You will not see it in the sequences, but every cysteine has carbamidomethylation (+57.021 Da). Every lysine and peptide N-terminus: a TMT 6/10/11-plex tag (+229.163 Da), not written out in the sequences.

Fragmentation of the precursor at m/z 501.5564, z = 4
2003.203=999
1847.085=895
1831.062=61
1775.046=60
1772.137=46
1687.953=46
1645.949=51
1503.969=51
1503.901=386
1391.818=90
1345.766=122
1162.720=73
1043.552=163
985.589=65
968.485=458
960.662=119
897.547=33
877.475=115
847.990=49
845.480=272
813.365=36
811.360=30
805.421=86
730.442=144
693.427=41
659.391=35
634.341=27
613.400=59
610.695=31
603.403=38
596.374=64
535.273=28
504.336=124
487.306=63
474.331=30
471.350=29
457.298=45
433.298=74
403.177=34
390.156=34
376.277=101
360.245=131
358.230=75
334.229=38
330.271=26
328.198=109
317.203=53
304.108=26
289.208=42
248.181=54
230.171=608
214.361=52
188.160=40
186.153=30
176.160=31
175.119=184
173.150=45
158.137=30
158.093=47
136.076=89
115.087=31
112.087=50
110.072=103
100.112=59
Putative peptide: QVRPMSDKVAGK (prob. 0.90)
Chemical formula: C79[13C]12H158N21[15N]3O23S | Monoisotopic mass: 2002.1966 Da | Mass error: -0.1 ppm | Intensity explained: 37% | Bond coverage: 9 of 11 | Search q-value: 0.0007 | Protein match: Kinesin-like protein KIF21A (KIF21A, Q7Z4S6) | Taxon: Homo sapiens
Assigned peaks:
2003.203=999 = parent
1847.085=895 = ?
1831.062=61 = ?
1775.046=60 = ?
1772.137=46 = ?
1687.953=46 = ?
1645.949=51 = ?
1503.969=51 = ?
1503.901=386 = ?
1391.818=90 = ?
1345.766=122 = ?
1162.720=73 = y(7)
1043.552=163 = b(7)
985.589=65 = ?
968.485=458 = ?
960.662=119 = y(5)
897.547=33 = ?
877.475=115 = ?
847.990=49 = ?
845.480=272 = ?
813.365=36 = ?
811.360=30 = ?
805.421=86 = ?
730.442=144 = ?
693.427=41 = b(4)-NH3
659.391=35 = ?
634.341=27 = ?
613.400=59 = b(3)
610.695=31 = ?
603.403=38 = y(4)
596.374=64 = b(3)-NH3
535.273=28 = ?
504.336=124 = y(3)
487.306=63 = y(3)-NH3
474.331=30 = ?
471.350=29 = ?
457.298=45 = b(2)
433.298=74 = y(2)
403.177=34 = ?
390.156=34 = ?
376.277=101 = y(1)
360.245=131 = ?
358.230=75 = b(1)
334.229=38 = ?
330.271=26 = ?
328.198=109 = ?
317.203=53 = ?
304.108=26 = ?
289.208=42 = ?
248.181=54 = ?
230.171=608 = cleaved tag
214.361=52 = ?
188.160=40 = ?
186.153=30 = ?
176.160=31 = ?
175.119=184 = ?
173.150=45 = ?
158.137=30 = ?
158.093=47 = ?
136.076=89 = ?
115.087=31 = ?
112.087=50 = immonium R-NH3
110.072=103 = ?
100.112=59 = ?

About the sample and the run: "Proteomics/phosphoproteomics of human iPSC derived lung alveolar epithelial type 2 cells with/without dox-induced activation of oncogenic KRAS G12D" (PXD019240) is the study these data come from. Biological source: Homo sapiens. Conditions of this sample: strain: iPSC line with NKX2-1 GFP and SFTPC tdTomato reporters; material: iPSC-derived alveolar epithelial type 2 cells; genotype: doxycycline-inducible KRAS G12D in AAVS1; extract: whole proteome; tmt mix: doxycycline vs vehicle. Protease used: trypsin. Recorded on Q Exactive HF-X. Processing: isotope clusters collapsed and converted to charge 1; other peaks left as measured.